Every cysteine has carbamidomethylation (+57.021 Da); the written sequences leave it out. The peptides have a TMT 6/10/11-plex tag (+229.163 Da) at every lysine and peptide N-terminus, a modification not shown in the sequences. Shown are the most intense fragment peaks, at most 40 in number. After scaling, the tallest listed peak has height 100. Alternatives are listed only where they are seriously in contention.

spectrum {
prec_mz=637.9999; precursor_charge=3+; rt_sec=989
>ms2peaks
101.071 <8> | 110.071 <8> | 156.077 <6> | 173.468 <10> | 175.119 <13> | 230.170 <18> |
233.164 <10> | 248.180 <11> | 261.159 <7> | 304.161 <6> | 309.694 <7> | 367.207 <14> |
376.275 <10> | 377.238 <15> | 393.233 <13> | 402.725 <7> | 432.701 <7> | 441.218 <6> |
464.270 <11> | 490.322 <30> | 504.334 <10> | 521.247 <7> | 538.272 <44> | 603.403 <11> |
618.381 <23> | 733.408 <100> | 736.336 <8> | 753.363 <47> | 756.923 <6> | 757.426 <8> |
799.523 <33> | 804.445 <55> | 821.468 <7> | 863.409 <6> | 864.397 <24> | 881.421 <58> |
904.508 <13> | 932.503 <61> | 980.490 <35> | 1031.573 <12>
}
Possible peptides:
1) FLQDAQVQNTPHER, probability 99%
Molecular formula: C80[13C]4H131N24[15N]O26; Mass error: -1.2 ppm; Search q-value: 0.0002
Ions assigned:
101.071 imm Q
110.071 imm H
175.119 y1
230.170 intact tag
304.161 y2
377.238 b1
432.701 y7-NH3^2
441.218 y3
490.322 b2
521.247 y4-NH3
538.272 y4
618.381 b3
733.408 b4
736.336 y6-NH3
753.363 y6
804.445 b5
863.409 y7-H2O
864.397 y7-NH3
881.421 y7
904.508 a6
932.503 b6
980.490 y8
1031.573 b7

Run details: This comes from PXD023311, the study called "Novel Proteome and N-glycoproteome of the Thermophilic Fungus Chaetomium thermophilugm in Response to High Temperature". The analysed material came from Thermochaetoides thermophila. Recorded for this sample: strain: CGMCC 3.17990; material: mycelium; medium: CCM medium; time: 3 days growth; temperature: 30, 50 and 55 °C mixed in one TMT set; fraction: 15. Digestion protease: trypsin. Instrument and fragmentation method: Q Exactive Plus, HCD.